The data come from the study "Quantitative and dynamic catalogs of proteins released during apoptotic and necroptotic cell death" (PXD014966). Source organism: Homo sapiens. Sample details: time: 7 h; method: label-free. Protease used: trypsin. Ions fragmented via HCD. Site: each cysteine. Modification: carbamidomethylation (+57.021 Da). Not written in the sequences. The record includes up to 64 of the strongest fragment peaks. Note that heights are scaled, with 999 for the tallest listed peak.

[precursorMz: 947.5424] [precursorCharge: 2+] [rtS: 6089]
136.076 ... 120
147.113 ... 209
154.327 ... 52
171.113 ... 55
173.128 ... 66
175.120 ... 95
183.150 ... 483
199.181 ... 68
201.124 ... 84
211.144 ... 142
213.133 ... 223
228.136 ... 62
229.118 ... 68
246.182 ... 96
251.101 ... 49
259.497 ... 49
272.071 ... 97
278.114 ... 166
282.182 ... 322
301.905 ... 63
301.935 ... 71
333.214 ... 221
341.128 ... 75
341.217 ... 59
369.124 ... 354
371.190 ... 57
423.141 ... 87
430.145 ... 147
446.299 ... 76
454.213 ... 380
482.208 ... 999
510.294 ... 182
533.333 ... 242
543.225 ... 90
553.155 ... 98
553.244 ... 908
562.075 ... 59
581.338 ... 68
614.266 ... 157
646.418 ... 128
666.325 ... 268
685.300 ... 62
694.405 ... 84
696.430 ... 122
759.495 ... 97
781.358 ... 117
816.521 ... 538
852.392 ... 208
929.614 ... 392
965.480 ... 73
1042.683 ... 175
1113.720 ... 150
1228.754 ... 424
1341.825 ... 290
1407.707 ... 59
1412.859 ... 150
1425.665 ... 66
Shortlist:
1. [Gln->pyro-Glu]-QCPLALDAILGLLSLSVK - 0.99
PTMs: cyclisation to pyroglutamate on the N-terminus
Protein match: Anaphase-promoting complex subunit 7 (ANAPC7, Q9UJX3)
Residues: 164-181
Residues whose order the peaks leave open: Q1-C2
Annotation: y1 +K at 147.113; y2 +V at 246.182; y3 +S at 333.214; y4 +L at 446.299; y5 +S at 533.333; y6 +L at 646.418; y7 +L at 759.495; y8 +G at 816.521; y9 +L at 929.614; y10 +I at 1042.683; y11 +A at 1113.720; y12 +D at 1228.754; y13 +L at 1341.825; b2 +[Gln->pyro-Glu]-QC at 272.071; b3 +P at 369.124; b4 +L at 482.208; b5 +A at 553.244; b6 +L at 666.325; b7 +D at 781.358; b8 +A at 852.392; b9 +I at 965.480; a3 at 341.128; a4 at 454.213; int(LG) at 171.113; int(LS-CO) at 173.128; int(PL-CO) at 183.150; int(LS) at 201.124; int(PL) at 211.144; int(LD) at 229.118; int(PLA) at 282.182; int(ALDA) at 371.190; int(PLALD) at 510.294